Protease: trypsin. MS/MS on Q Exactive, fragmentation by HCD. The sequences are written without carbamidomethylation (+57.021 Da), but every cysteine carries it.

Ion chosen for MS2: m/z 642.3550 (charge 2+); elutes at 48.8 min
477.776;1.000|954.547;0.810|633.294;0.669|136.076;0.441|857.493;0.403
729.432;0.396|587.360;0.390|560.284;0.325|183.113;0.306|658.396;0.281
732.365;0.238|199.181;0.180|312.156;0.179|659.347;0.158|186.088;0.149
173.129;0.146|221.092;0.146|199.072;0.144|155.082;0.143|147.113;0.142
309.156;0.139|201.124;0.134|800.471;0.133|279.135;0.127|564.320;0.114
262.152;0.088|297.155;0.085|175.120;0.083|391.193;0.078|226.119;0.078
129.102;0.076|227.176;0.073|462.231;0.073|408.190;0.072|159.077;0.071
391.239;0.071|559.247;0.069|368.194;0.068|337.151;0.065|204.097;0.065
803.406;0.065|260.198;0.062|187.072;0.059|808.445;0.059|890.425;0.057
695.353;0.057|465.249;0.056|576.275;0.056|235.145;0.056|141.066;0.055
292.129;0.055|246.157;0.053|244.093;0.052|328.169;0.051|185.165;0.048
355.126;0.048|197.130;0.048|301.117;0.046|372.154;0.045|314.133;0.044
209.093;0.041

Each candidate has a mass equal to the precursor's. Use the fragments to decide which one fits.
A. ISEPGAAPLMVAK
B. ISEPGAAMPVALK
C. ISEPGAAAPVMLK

Answer: C

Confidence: high, 99%
Fragment assignments: 477.776 is y10++ | 954.547 is y10 | 857.493 is y9 | 729.432 is y7 | 587.360 is y5 | 183.113 is b2-H2O | 658.396 is y6 | 312.156 is b3-H2O | 173.129 is a2 | 155.082 is int PG | 147.113 is y1 | 201.124 is b2 | 800.471 is y8 | 297.155 is int PGAA | 226.119 is int PGA | 129.102 is y1-H2O | 391.239 is y3 | 368.194 is int PGAAA | 260.198 is y2 | 465.249 is int PGAAAP | 328.169 is int PVM | 197.130 is int PV | 314.133 is int SEP